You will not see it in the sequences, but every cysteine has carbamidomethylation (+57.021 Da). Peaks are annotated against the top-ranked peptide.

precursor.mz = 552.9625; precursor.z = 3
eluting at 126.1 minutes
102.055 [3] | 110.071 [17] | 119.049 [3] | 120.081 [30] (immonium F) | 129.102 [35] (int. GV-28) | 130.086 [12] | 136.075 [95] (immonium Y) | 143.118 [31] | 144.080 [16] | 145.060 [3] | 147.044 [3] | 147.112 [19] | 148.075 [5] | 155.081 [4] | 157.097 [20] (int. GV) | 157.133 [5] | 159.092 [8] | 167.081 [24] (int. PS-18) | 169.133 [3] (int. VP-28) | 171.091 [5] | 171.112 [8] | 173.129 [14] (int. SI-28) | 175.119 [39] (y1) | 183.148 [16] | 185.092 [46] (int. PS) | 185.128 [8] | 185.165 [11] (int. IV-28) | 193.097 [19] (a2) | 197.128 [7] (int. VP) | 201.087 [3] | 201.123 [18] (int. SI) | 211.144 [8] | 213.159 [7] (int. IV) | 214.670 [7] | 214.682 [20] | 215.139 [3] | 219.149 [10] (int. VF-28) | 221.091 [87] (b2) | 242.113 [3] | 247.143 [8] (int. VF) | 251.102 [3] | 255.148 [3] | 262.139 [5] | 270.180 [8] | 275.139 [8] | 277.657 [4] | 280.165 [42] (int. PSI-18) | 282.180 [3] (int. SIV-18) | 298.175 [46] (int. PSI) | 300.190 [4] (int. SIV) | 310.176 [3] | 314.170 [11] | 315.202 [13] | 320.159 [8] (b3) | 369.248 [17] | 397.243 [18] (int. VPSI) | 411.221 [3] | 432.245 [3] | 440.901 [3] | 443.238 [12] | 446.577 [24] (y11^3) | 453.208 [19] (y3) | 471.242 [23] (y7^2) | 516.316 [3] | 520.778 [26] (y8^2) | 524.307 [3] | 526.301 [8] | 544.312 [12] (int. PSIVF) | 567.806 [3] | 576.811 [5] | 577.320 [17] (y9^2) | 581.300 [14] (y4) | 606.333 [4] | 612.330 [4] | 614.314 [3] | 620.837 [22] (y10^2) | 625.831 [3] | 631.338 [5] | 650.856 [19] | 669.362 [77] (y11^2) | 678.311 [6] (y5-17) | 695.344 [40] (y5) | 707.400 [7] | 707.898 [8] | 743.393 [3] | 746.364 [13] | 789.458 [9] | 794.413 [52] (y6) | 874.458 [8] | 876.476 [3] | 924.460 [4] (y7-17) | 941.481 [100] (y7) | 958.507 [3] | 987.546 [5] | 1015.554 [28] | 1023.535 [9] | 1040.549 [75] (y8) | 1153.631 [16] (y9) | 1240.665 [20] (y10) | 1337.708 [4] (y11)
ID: YGVPSIVFVNKYDR (0.99)
Modifications: none
Molecular formula: C78H117N19O21
Calculated monoisotopic mass: 1655.8671 Da
Error: -0.9 ppm
Matched intensity: 71%
Backbone bonds with an ion: 11 of 13
Order not shown by the fragments: Y1-G2, Y12-D13

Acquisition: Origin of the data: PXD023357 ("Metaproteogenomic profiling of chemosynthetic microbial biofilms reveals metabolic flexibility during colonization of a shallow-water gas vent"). Recorded for this sample: organism: microbial mat metagenome (Epsilon- and Gammaproteobacteria); material: filamentous microbial biofilm; setting: shallow-water marine gas vent, about 3 m depth; extract: total protein, Laemmli buffer and urea, in-gel trypsin digest; method: label-free nanoLC-MS/MS, C18, Q Exactive HF, data-dependent acquisition. The proteins had been digested by trypsin.